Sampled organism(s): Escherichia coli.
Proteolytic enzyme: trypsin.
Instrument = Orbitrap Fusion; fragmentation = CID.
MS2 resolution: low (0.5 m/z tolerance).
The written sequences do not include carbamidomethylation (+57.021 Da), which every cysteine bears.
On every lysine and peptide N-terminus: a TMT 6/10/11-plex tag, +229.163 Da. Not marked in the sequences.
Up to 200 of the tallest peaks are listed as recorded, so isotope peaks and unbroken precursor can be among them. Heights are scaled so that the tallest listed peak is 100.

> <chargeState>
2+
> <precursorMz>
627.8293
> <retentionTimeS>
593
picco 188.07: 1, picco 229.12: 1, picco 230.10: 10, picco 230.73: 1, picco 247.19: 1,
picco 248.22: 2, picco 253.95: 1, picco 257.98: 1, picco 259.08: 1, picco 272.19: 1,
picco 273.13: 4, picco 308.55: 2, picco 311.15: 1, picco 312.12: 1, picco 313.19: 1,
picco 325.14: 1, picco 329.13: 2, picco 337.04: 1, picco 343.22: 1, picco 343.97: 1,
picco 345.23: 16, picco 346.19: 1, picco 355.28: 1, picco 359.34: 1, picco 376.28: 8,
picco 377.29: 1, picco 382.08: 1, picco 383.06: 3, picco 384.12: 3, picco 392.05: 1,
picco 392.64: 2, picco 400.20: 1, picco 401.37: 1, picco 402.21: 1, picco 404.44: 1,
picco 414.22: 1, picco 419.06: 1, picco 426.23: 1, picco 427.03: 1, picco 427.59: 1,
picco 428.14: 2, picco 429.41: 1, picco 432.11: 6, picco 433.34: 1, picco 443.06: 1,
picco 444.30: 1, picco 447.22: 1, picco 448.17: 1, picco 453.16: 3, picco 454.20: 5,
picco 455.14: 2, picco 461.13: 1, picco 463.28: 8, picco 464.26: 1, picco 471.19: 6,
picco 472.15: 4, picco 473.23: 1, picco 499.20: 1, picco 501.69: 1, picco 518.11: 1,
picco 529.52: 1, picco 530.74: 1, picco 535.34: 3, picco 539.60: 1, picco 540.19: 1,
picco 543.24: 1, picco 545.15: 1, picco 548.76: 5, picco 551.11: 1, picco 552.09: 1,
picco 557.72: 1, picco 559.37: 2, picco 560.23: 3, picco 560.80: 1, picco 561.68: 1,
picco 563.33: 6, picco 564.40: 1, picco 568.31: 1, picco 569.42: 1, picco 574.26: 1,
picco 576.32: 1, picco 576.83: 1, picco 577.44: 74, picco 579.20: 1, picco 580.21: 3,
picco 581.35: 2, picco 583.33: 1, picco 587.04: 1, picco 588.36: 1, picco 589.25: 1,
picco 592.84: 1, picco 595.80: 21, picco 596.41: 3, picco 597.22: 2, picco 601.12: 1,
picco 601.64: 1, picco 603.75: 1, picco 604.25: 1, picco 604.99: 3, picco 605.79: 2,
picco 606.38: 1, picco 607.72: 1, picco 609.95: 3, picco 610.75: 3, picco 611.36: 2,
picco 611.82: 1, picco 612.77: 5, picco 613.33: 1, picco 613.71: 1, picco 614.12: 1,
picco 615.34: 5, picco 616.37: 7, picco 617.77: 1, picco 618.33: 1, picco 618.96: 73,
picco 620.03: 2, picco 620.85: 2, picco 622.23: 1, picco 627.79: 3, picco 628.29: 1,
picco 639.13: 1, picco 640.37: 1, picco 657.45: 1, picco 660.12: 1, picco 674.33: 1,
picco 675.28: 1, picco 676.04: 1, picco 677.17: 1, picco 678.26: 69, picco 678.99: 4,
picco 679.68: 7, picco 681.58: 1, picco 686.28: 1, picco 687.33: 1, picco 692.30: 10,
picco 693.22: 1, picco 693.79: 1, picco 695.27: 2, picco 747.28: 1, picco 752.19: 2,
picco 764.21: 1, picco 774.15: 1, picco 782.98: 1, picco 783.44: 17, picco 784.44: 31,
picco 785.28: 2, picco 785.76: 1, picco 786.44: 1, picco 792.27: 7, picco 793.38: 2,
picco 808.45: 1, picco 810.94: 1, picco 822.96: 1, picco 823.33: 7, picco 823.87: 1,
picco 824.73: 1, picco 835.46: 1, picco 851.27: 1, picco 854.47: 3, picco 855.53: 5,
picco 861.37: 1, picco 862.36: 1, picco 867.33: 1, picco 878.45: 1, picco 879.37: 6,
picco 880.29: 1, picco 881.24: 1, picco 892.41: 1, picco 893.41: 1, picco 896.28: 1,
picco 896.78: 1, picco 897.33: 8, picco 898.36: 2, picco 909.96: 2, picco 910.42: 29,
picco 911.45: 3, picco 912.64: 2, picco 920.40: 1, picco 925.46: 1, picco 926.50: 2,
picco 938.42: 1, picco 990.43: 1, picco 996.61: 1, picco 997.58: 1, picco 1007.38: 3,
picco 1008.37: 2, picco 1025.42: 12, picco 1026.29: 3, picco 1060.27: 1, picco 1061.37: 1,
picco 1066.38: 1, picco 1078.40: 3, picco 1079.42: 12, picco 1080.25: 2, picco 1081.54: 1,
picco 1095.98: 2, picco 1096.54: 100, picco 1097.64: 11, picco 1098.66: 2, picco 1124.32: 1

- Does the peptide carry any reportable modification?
  No modifications to list.

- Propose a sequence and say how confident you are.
  - DSMDNSK: 99%

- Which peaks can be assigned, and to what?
  y1: 376.28
y2: 463.28
y3: 577.44
y4: 692.30
y5: 823.33
y6: 910.42
b1: 345.23
b2: 432.11
b3: 563.33
b4: 678.26
b5: 792.27
b6: 879.37
y3-NH3: 560.23
a3: 535.34
precursor-H2O²⁺: 618.96
y1 M+1: 377.29
y2 M+1: 464.26
b3 M+1: 564.40
y4 M+1: 693.22
b5 M+1: 793.38
b6 M+1: 880.29
y6 M+1: 911.45

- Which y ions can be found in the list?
  y1, y2, y3, y4, y5 and y6.

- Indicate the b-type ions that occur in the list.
  b1, b2, b3, b4, b5 and b6.

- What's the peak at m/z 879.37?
  Ion: b6. m/z: 879.37. Corresponds to the first 6 residues (DSMDNS), charge 1+.

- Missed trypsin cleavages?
  No site was missed.